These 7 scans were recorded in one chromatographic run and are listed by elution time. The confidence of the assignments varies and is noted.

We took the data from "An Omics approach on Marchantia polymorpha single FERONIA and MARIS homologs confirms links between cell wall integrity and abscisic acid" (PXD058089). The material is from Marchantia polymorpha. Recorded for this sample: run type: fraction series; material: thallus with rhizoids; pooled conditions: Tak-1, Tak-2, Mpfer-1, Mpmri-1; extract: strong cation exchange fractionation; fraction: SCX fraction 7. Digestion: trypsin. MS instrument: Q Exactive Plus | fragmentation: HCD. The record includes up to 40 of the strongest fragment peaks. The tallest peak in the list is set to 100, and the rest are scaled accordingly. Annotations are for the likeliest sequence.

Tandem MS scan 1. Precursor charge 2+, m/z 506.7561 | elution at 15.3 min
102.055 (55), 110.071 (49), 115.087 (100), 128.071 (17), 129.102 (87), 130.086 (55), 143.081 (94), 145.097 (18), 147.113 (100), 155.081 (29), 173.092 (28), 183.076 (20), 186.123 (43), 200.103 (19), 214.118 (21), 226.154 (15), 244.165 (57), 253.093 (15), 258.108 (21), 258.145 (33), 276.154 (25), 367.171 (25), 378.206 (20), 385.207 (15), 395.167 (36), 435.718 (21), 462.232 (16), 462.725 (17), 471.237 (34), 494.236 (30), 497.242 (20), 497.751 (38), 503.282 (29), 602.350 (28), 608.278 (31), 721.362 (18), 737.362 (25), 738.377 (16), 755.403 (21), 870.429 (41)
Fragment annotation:
147.113,y1
276.154,y2
503.282,y4
602.350,y5
755.403,y6
378.206,y6^2
870.429,y7
435.718,y7^2
471.237,y8^2
143.081,b2
258.108,b3
737.362,b7
129.102,y1-H2O
130.086,y1-NH3
258.145,y2-H2O
738.377,y6-NH3
462.232,y8-H2O^2
462.725,y8-NH3^2
115.087,a2
497.751,p-H2O^2
186.123,internal-VN-CO
214.118,internal-VN
367.171,internal-H(+15.99)VN
102.055,imm(E)
110.071,imm(H)
First choice: AADH(+15.99)VNLEK
Assignment confidence: more likely than not

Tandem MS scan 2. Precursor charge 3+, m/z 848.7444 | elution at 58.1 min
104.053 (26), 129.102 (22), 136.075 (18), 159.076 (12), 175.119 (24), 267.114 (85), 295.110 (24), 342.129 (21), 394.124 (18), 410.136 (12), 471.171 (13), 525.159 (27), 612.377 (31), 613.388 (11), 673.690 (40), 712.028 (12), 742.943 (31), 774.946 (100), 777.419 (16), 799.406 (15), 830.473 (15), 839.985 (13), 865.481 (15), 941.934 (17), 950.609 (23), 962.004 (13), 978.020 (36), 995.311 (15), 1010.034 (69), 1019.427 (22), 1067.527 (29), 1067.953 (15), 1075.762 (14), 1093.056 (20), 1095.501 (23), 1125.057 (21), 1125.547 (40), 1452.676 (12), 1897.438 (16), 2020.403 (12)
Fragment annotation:
175.119,y1
612.377,y6
950.609,y9
774.946,y14^2
1010.034,y18^2
1067.527,y19^2
712.028,y19^3
1125.057,y20^2
295.110,b2
410.136,b3
525.159,b4
995.311,b8
742.943,y14-CH4SO^2
830.473,y15-H2O^2
1093.056,y20-CH4SO^2
267.114,a2
342.129,internal-DPE
394.124,internal-YDD
471.171,internal-PEDE
104.053,imm(M)
136.075,imm(Y)
First choice: MYDDPEDEPPM(+15.99)KEPLKPVAAVR via the M+1 peak
Assignment confidence: highly likely
Explained intensity: 63%; Protein match: TOG domain-containing protein (Mp_6g12110, A0AAF6BR48); Position in protein: 792-813; Order taken from the database: M1-Y2, P5-E8, P9-E13, P14-K16, P17-V21

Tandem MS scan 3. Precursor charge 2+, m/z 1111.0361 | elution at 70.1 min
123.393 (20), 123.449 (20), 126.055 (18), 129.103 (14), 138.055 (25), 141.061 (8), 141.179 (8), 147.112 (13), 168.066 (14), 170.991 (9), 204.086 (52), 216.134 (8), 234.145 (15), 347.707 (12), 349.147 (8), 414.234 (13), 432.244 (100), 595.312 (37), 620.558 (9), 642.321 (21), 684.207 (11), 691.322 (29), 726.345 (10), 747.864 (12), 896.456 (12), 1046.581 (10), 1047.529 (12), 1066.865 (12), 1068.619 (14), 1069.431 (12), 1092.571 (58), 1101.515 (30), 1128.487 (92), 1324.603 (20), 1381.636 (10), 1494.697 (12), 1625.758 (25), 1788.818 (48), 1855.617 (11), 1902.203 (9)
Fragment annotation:
147.112,y1
234.145,y2
432.244,y4
595.312,y5
726.345,y6
896.456,y8
1092.571,y10
642.321,b6
1128.487,b10
1324.603,b12
1381.636,b13
691.322,b13^2
1494.697,b14
747.864,b14^2
1625.758,b15
1788.818,b16
129.103,y1-H2O
216.134,y2-H2O
414.234,y4-H2O
1101.515,p-H2O^2
First choice: RIGEADNEQDPVGLMYPTSK via the M+1 peak
Assignment confidence: highly likely
Explained intensity: 66%; Order taken from the database: R1-D6, N7-D10, P11-V12, P17-T18

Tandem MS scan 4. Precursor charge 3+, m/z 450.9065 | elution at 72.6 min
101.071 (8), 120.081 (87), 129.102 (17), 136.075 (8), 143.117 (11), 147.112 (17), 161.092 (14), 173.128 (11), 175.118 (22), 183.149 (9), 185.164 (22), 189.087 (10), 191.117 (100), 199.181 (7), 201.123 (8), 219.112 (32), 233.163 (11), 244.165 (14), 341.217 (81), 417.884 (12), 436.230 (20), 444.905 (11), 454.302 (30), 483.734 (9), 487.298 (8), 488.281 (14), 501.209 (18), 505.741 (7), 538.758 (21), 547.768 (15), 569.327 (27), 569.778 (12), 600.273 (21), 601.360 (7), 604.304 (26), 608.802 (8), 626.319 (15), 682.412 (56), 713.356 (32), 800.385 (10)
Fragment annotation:
175.118,y1
487.298,y5
569.778,y11^2
626.319,y12^2
417.884,y12^3
341.217,b3
454.302,b4
185.164,a2
444.905,p-H2O^3
101.071,imm(Q)
First choice: VLQLETAAGAAIR and a calcium ion in place of two protons (+37.947 Da), position not fixed by the fragments
Assignment confidence: more likely than not
Also possible: LSQETSNHLPPK (less likely)

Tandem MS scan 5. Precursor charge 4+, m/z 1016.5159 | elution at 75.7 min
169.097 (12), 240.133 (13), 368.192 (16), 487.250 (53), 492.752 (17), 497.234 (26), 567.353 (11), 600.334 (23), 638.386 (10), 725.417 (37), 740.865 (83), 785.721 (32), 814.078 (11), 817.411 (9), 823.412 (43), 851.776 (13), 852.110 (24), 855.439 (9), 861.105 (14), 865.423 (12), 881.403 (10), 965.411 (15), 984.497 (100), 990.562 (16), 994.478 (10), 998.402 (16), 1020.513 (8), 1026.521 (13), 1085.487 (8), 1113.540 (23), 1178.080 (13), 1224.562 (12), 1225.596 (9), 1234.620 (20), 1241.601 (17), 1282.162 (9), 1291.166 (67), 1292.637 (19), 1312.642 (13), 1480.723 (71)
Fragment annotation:
487.250,y4
600.334,y5
984.497,y9
492.752,y9^2
1113.540,y10
1241.601,y11
1312.642,y12
1480.723,y14
740.865,y14^2
567.353,b5
638.386,b6
725.417,b7
990.562,b10
1020.513,b19^2
1178.080,b22^2
785.721,b22^3
1234.620,b23^2
823.412,b23^3
1291.166,b24^2
861.105,b24^3
1026.521,b29^3
1224.562,y11-NH3
169.097,b3-H2O^2
1225.596,b23-H2O^2
1282.162,b24-H2O^2
240.133,internal-APA
368.192,internal-PAAQ
497.234,internal-PAAQE
First choice: KPEVIASPPAPAEQHDEKDTVDILPAAQEPTADLPQDK via the M+2 peak
Assignment confidence: highly likely
Explained intensity: 83%; Protein match: Uncharacterized protein (MARPO_0081s0068, A0A2R6WKH0); Position in protein: 6415-6452; Order taken from the database: K1-I5, P8-A10, P11-D19, T20-D22, P25-A26, P30-D33, P35-K38

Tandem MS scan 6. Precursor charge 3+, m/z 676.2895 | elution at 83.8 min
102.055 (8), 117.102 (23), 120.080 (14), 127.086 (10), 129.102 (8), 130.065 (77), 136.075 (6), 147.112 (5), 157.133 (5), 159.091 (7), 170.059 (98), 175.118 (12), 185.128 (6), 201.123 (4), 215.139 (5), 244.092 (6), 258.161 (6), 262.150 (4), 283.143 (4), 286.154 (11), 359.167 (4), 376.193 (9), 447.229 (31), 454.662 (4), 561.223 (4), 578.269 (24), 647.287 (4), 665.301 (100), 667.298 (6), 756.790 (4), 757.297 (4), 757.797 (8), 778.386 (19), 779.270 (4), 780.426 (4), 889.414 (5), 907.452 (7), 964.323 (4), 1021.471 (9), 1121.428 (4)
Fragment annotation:
175.118,y1
262.150,y2
376.193,y3
447.229,y4
578.269,y5
665.301,y6
778.386,y7
1021.471,y9
757.297,y13^2
286.154,b2
359.167,y3-NH3
647.287,y6-H2O
889.414,y8-H2O
258.161,a2
201.123,internal-IS
244.092,internal-NE
102.055,imm(E)
159.091,imm(W)
First choice: VWLDPNEVNEISMANSR, carrying an iron(III) ion in place of three protons (+52.911 Da) at an undetermined site
Assignment confidence: highly likely
Protein match: Ribosomal protein L19 (AXG93_1062s1260, A0A176W4P0); Position in protein: 22-38

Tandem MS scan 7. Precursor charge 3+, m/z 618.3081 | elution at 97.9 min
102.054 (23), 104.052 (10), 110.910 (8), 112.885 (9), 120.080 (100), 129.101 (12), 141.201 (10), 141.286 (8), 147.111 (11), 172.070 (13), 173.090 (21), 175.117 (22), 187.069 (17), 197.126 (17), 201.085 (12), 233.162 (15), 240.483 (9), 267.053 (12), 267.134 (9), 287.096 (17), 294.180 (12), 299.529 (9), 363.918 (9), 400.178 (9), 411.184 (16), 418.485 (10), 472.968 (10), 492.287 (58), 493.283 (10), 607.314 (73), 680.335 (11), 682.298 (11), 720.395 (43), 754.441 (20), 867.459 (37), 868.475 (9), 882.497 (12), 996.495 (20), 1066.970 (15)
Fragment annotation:
175.117,y1
492.287,y4
607.314,y5
720.395,y6
867.459,y7
996.495,y8
172.070,b2
287.096,b3
400.178,b4
173.090,internal-TA
201.085,internal-AE
102.054,imm(E)
120.080,imm(F)
First choice: NGDIN(+0.98)GITAEFIDGFLR
Assignment confidence: highly likely
Explained intensity: 60%; Protein match: SHSP domain-containing protein (AXG93_4332s1130, A0A176W4U3); Position in protein: 273-289; Order taken from the database: N1-G2, N5-A9, G14-L16